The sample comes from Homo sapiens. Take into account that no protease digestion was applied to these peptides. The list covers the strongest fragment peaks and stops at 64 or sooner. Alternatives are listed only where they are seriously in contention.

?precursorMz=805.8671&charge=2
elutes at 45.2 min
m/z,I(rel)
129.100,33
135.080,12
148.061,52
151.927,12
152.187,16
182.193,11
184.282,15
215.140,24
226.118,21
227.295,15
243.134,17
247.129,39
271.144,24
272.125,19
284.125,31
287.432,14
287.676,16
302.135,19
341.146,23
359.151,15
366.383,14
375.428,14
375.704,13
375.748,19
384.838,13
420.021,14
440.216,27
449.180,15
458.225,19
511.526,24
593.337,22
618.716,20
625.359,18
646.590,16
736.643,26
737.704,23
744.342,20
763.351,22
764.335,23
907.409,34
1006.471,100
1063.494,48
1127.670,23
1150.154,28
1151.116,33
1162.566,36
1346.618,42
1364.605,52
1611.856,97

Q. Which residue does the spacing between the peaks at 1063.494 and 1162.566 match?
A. A gap of 99.072 fits valine (V), residue mass 99.068.

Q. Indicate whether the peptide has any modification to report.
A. Negative.

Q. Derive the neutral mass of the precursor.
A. By the relation M = (m/z − 1.00728) × 2, M is 1609.720 Da.

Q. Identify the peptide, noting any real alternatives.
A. LEKDYEEVGVDSVE - 0.99

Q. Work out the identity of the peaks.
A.
y1	148.061
a2	215.140
b2	243.134
y2	247.129
int. GVD	272.125
int. VDS-H2O	284.125
int. VDS	302.135
b7	907.409
b8	1006.471
b9	1063.494
b10	1162.566
b12-H2O	1346.618
b12	1364.605